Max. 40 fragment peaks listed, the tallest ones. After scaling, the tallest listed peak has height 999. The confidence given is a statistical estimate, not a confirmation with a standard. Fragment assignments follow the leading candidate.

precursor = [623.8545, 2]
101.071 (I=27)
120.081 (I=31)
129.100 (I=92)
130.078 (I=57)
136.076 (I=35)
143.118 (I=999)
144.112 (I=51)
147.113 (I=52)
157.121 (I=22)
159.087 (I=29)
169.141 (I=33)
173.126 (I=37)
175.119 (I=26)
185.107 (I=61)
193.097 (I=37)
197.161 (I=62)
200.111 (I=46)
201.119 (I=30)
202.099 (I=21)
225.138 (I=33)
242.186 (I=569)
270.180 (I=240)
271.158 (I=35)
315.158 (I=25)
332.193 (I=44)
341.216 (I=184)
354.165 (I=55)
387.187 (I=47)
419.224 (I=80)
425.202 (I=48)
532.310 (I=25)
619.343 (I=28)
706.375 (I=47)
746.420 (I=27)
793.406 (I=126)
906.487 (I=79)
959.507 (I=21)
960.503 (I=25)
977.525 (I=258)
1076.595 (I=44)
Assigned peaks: [(143.118, "a1"), (242.186, "a2"), (977.525, "y10"), (270.180, "b2"), (341.216, "b3"), (793.406, "y8"), (419.224, "y4"), (906.487, "y9"), (147.113, "y1"), (706.375, "y7"), (332.193, "y3"), (1076.595, "y11"), (619.343, "y6"), (960.503, "y10-NH3"), (532.310, "y5"), (959.507, "y10-H2O")]
Assignment: [+57.0215]-IVALSSSLSNAK
Certainty: 85%
Alternatives: -
PTMs: carbamidomethylation on the N-terminus
Backbone bonds with an ion: 10 of 11
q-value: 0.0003
Protein: U5 small nuclear ribonucleoprotein 200 kDa helicase (SNRNP200, O75643)
Organism: Homo sapiens
Neutral mass: 1245.694 Da
Residues whose order the peaks leave open: N10-A11

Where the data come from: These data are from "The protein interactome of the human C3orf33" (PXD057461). Sample origin: Homo sapiens. The study maps the protein interaction partners of the poorly characterised human protein C3orf33. U2OS cells stably expressing C3orf33 with an N-terminal or C-terminal 3xFlag tag were used for anti-Flag affinity purification followed by mass spectrometry. Experimental condition: strain: U2OS; material: cells; genotype: stable expression of 3xFlag-tagged C3orf33; treatment: anti-Flag affinity purification; medium: DMEM high glucose with 10% FBS; extract: anti-Flag bead eluate (3xFlag peptide competition). Peptides were produced with trypsin as the protease. Measurements were performed with Q Exactive as the instrument.